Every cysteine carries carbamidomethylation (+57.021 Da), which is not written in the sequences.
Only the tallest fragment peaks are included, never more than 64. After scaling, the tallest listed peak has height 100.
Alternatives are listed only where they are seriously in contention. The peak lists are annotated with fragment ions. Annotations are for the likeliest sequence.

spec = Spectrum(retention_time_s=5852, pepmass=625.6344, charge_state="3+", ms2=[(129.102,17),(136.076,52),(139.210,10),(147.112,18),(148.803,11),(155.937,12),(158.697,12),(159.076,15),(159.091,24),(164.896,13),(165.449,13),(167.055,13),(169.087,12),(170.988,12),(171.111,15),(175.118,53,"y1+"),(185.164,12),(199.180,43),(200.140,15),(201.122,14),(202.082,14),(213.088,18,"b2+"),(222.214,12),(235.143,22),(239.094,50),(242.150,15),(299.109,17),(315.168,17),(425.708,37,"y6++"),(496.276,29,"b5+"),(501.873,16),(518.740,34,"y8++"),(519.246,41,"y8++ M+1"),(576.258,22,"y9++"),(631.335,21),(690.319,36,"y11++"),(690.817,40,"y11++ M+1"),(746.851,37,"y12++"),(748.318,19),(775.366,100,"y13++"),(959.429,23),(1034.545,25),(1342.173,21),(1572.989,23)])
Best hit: DPLGLLDDADQERFDR
Reliability: near certain
Modifications: none | Calculated monoisotopic mass: 1873.8806 Da | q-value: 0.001 | Neutral mass: 1873.881 Da | Cleavage: one end was not made by the enzyme

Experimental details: The sample: organism: bacterioplankton community (unclassified bacteria); material: seawater, 0.2-3 µm filter fraction (free-living bacteria); setting: coastal North Sea, 1 m depth, spring phytoplankton bloom; time: sampling day 7; time of day: 9 pm (late); fraction: gel slice 19. Proteolytic enzyme: trypsin. Run on Q Exactive, fragmented with HCD.